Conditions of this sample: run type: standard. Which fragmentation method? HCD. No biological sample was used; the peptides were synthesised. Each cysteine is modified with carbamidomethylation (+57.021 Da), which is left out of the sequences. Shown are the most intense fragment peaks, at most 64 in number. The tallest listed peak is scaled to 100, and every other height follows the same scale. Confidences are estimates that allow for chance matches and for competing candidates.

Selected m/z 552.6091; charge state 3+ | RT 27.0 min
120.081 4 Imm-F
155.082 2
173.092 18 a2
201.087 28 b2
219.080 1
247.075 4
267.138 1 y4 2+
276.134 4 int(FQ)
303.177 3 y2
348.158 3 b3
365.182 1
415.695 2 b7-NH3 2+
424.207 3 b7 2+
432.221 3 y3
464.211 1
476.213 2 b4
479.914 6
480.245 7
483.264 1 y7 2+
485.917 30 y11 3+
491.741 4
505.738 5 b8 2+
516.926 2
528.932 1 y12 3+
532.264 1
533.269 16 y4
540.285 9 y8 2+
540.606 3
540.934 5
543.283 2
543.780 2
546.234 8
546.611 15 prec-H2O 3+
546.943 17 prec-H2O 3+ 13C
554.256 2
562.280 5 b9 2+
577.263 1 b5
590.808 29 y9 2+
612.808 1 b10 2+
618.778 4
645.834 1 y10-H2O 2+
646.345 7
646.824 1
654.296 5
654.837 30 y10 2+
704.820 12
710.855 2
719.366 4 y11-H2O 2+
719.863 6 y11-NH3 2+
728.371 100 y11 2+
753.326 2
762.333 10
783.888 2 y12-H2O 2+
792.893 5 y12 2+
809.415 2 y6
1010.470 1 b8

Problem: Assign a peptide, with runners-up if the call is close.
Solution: AEFQTNRYLTEQR 0.99